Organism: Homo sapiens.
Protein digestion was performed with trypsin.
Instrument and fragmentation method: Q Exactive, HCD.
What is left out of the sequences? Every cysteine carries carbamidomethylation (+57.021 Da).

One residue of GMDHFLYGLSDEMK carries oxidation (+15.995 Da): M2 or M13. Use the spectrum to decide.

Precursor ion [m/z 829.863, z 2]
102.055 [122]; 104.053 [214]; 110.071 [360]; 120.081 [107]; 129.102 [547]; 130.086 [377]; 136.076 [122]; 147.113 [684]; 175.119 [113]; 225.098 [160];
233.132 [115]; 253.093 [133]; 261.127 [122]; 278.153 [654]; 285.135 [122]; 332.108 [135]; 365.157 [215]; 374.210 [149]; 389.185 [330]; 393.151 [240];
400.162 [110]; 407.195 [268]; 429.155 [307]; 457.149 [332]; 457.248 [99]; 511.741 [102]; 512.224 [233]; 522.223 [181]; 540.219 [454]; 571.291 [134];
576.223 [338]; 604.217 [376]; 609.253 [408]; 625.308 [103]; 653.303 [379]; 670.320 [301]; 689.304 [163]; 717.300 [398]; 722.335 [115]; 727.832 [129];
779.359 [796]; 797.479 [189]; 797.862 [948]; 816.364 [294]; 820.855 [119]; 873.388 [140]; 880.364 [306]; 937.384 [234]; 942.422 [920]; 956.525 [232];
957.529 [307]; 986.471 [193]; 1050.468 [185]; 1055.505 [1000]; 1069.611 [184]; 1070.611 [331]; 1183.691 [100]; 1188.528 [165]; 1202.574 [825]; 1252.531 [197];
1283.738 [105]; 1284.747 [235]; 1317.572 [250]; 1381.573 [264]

ion(s): y(8) at 942.422, y(9) at 1055.505 and y(10) at 1202.574 | fits: M2 | does not fit: M13. Position of the modification: M2. Written out: GM(ox)DHFLYGLSDEMK.

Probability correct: 0.99
Peak identities: 102.055 = E immonium, 104.053 = M immonium, 110.071 = H immonium, 120.081 = F immonium, 129.102 = y(1)-H2O, 130.086 = y(1)-NH3, 136.076 = Y immonium, 147.113 = y(1), 225.098 = DH-CO internal, 253.093 = DH internal, 261.127 = y(2)-NH3, 278.153 = y(2), 285.135 = HF internal, 332.108 = SDE internal, 389.185 = y(3)-H2O, 393.151 = b(4)-CH4SO, 400.162 = DHF internal, 407.195 = y(3), 429.155 = a(4), 457.149 = b(4), 522.223 = y(4), 540.219 = b(5)-CH4SO, 576.223 = a(5), 604.217 = b(5), 609.253 = y(5), 653.303 = b(6)-CH4SO, 670.320 = y(11)++, 689.304 = a(6), 717.300 = b(6), 722.335 = y(6), 727.832 = y(12)++, 779.359 = y(7), 797.862 = parent-CH4SO++, 816.364 = b(7)-CH4SO, 820.855 = parent-H2O++, 873.388 = b(8)-CH4SO, 880.364 = b(7), 937.384 = b(8), 942.422 = y(8), 986.471 = b(9)-CH4SO, 1050.468 = b(9), 1055.505 = y(9), 1188.528 = b(11)-CH4SO, 1202.574 = y(10), 1252.531 = b(11), 1317.572 = b(12)-CH4SO, 1381.573 = b(12)